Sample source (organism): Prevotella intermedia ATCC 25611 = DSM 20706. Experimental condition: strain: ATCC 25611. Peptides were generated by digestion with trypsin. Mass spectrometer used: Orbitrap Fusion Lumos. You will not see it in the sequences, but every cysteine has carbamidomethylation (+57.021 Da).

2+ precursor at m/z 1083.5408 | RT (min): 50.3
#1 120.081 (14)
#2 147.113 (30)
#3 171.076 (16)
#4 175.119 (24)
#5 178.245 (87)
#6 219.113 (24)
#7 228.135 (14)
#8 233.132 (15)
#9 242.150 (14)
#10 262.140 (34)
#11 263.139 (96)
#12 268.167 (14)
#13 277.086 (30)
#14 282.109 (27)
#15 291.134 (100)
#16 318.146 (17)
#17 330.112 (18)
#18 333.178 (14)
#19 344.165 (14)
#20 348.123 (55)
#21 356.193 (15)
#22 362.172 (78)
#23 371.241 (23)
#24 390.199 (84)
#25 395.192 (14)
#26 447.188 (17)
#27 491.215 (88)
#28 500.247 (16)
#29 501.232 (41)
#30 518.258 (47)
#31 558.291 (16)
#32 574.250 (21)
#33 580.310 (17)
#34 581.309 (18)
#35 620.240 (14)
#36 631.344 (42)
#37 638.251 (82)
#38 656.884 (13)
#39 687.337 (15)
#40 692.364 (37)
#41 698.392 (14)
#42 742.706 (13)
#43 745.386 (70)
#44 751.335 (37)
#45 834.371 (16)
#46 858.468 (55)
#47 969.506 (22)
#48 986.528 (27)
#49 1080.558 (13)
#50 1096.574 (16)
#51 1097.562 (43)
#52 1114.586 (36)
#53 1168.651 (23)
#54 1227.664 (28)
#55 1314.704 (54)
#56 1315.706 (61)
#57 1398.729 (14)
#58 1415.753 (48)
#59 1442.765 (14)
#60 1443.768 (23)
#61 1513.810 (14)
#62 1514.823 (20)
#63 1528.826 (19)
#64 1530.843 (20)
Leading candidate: [Delta:H(2)C(2)]-TYAEM[Oxidation]LTSLQQLNLQGADK
Certainty: 85%
Error: -0.2 ppm; Share of listed intensity explained: 73%; Bond coverage: 17 of 18; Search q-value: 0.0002; Neutral mass: 2165.067 Da; Residues the ladder does not order: T1-Y2
Fragment matches:
147.113  y1+
228.135  internal-LN
242.150  internal-LQ
262.140  y2+
263.139  a2+
277.086  internal-EM[Oxidation]
291.134  b2+
330.112  internal-AEM[Oxidation]-H2O
333.178  y3+
344.165  b3-H2O+
348.123  internal-AEM[Oxidation]
356.193  internal-QLN
362.172  b3+
390.199  y4+
491.215  b4+
500.247  y5-H2O+
501.232  y5-NH3+
518.258  y5+
574.250  b5-CH4SO+
620.240  b5-H2O+
631.344  y6+
638.251  b5+
687.337  b6-CH4SO+
745.386  y7+
751.335  b6+
834.371  b7-H2O+
858.468  y8+
969.506  y9-NH3+
986.528  y9+
1096.574  y10-H2O+
1097.562  y10-NH3+
1114.586  y10+
1227.664  y11+
1314.704  y12+
1315.706  y12+ isotope
1398.729  y13-NH3+
1415.753  y13+
1528.826  y14+